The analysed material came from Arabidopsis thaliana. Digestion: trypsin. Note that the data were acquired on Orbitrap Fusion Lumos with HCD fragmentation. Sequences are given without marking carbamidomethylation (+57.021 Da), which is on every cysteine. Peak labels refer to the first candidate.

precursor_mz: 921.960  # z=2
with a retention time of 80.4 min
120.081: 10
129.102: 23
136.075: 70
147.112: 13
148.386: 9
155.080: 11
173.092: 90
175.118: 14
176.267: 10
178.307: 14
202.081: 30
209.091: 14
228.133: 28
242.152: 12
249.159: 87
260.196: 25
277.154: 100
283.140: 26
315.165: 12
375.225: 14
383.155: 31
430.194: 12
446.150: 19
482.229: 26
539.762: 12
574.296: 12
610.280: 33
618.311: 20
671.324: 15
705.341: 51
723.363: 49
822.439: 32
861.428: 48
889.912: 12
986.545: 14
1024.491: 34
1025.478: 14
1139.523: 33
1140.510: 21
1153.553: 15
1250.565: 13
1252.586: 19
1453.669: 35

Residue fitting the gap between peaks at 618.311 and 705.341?
Gap: 87.030 | Match: serine (S) | Residue mass: 87.032

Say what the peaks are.
147.112 = y1 | 260.196 = y2 | 375.225 = y3 | 618.311 = y5 | 705.341 = y6 | 861.428 = y8 | 1024.491 = y9 | 1139.523 = y10 | 1453.669 = y13 | 277.154 = b2 | 129.102 = y1-H2O | 249.159 = a2 | 202.081 = int(SN) | 228.133 = int(NL) | 315.165 = int(ISN) | 430.194 = int(SNLD) | 446.150 = int(SNED) | 136.075 = imm. Y

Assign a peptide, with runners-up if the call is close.
LYISNLDYGVSNEDIK 99%

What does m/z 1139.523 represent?
The signal at m/z 1139.523 corresponds to y10, namely the last 10 residues (DYGVSNEDIK), charge 1+.